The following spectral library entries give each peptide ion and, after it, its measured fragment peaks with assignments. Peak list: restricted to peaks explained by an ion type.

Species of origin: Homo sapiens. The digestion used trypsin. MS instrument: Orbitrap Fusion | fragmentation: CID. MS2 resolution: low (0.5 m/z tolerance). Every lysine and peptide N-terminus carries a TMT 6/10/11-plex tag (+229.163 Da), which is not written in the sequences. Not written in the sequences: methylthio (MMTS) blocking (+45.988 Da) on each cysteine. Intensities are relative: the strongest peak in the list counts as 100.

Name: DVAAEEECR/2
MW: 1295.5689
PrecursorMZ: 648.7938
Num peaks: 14
324.12 66 y2
345.25 34 b1
444.17 15 b2
453.12 16 y3
515.52 32 b3
582.12 36 y4
586.32 19 b4
639.93 45 prec-H2O^2
715.35 43 b5
782.36 11 y6
844.36 61 b6
853.23 31 y7
952.27 15 y8
973.56 100 b7
How sure: 0.99